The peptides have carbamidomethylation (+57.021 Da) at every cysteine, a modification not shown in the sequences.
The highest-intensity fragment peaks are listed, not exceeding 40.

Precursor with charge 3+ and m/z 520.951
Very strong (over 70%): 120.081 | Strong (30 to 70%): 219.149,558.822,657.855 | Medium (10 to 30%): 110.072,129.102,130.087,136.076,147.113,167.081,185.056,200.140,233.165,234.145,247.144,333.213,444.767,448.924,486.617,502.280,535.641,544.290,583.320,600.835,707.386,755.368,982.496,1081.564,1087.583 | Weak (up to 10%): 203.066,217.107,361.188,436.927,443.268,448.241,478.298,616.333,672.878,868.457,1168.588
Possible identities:
1) FVNIAERSPVDVSK	confident, 99%
Matched intensity: 54%
Protein: Lysine-specific demethylase 4A (KDM4A, O75164)
Species: Homo sapiens
Peak identities:
147.11 y1
234.15 y2
333.21 y3
448.24 y4
1087.58 y10
544.29 y10^2
600.84 y11^2
657.86 y12^2
707.39 y13^2
247.14 b2
361.19 b3
129.10 y1-18
130.09 y1-17
219.15 a2
120.08 immonium F

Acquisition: Sample origin: Homo sapiens. Recorded for this sample: strain: U2OS; treatment: hydroxyurea; time: 24 h; extract: His10-SUMO-2 conjugate purification (denaturing). The digestion used trypsin. Fragmentation method: HCD.